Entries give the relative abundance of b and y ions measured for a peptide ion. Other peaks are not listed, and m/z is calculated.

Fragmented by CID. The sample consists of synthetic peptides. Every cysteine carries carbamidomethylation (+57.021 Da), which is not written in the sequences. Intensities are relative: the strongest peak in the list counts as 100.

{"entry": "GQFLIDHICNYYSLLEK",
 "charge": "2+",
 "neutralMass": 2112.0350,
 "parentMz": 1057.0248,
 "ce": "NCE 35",
 "mz_values": [333.156,389.239,446.240,502.324,515.266,559.324,589.356,595.282,599.787,674.351,681.319,720.353,752.419,762.851,777.867,806.367,811.410,834.409,862.909,890.951,915.482,919.451,924.494,964.485,983.972,1028.514,1029.525,1084.524,1189.556,1198.567,1302.640,1361.631,1439.699,1524.694,1554.726,1611.726,1667.810,1724.810,1780.894,1837.894,1927.962,1966.937],
 "intensity_values": [11,18,12,11,4,8,26,2,2,6,8,15,28,4,12,12,40,22,7,30,14,9,71,52,4,4,31,15,100,16,58,29,70,39,82,11,22,23,4,25,1,9],
 "annotation": ["b3","y3","b4","y4","y8²⁺","b5","y5","y9²⁺","b10²⁺","b6","b11²⁺","y11²⁺","y6","b12²⁺","y12²⁺","b13²⁺","b7","y13²⁺","b14²⁺","y14²⁺","y7","b15²⁺","b8","y15²⁺","b16²⁺","y16²⁺","y8","b9","y9","b10","y10","b11","y11","b12","y12","b13","y13","b14","y14","b15","y15","b16"]}

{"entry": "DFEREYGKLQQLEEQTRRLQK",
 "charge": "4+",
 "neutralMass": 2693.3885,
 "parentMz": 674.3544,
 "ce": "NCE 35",
 "mz_values": [194.631,234.157,263.103,274.627,275.171,339.148,342.494,353.540,380.189,388.255,392.145,401.256,420.680,422.875,434.249,449.190,465.286,465.561,503.256,513.238,519.622,529.807,544.357,546.270,548.246,557.316,569.780,589.285,594.328,600.015,619.022,633.809,650.870,673.376,677.289,697.839,700.458,714.900,717.687,754.381,778.929,801.505,807.415,811.438,818.902,835.471,840.352,860.461,883.423,897.374,899.518,928.029,929.564,947.453,997.976,1009.561,1025.469,1058.607,1138.553,1187.649,1210.620,1266.611,1300.733,1394.670],
 "intensity_values": [1,1,3,1,1,1,1,2,1,2,4,9,1,1,2,1,12,12,13,11,3,19,6,7,10,17,39,5,21,10,13,13,71,1,5,13,3,100,2,8,94,4,6,18,15,77,25,2,8,36,9,10,5,6,1,3,32,1,5,1,1,2,1,1],
 "annotation": ["y3²⁺","y5³⁺","b2","b4²⁺","y2","b5²⁺","b8³⁺","y8³⁺","b9³⁺","y3","b3","y6²⁺","b6²⁺","b10³⁺","y10³⁺","b7²⁺","y7²⁺","b11³⁺","b12³⁺","b8²⁺","y12³⁺","y8²⁺","y4","b13³⁺","b4","y13³⁺","b9²⁺","b14³⁺","y9²⁺","y14³⁺","y15³⁺","b10²⁺","y10²⁺","y16³⁺","b5","b11²⁺","y5","y11²⁺","b17³⁺","b12²⁺","y12²⁺","y6","b19³⁺","y19³⁺","b13²⁺","y13²⁺","b6","y20³⁺","b14²⁺","b7","y14²⁺","y15²⁺","y7","b15²⁺","b16²⁺","y16²⁺","b8","y8","b9","y9","b19²⁺","b10","y10","b11"]}

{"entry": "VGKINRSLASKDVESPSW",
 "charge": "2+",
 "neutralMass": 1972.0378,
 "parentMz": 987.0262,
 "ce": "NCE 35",
 "mz_values": [292.129,389.182,398.276,476.214,512.319,517.743,577.854,605.257,635.367,653.320,668.420,684.902,704.325,749.423,755.452,788.392,792.939,819.352,841.465,844.934,868.536,884.981,908.981,937.492,939.573,947.447,1026.605,1034.479,1105.516,1154.700,1218.600,1269.727,1305.632,1368.796,1461.733,1497.838,1575.776,1584.870,1688.860],
 "intensity_values": [7,52,4,37,2,1,3,5,8,1,12,14,20,41,8,5,100,10,19,9,43,67,14,11,70,20,17,30,25,82,7,92,10,48,3,86,6,36,5],
 "annotation": ["y2","y3","b4","y4","b5","y9²⁺","b11²⁺","y5","b12²⁺","y12²⁺","b6","b13²⁺","y6","b14²⁺","b7","y14²⁺","b15²⁺","y7","b16²⁺","y15²⁺","b8","b17²⁺","y16²⁺","y17²⁺","b9","y8","b10","y9","y10","b11","y11","b12","y12","b13","y13","b14","y14","b15","y15"]}

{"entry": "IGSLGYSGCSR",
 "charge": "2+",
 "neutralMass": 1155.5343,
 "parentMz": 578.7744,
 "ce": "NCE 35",
 "mz_values": [171.113,175.119,258.145,262.151,365.153,371.229,422.182,428.250,450.206,479.203,493.722,522.232,566.235,591.314,678.346,729.298,735.367,786.320,895.398,899.404,982.430,986.436,1043.458],
 "intensity_values": [1,1,12,3,1,8,5,6,6,26,16,7,60,4,4,44,1,100,1,13,1,7,7],
 "annotation": ["b2","y1","b3","y2","y6²⁺","b4","y3","b5","y8²⁺","y4","y9²⁺","y10²⁺","y5","b6","b7","y6","b8","y7","b9","y8","b10","y9","y10"]}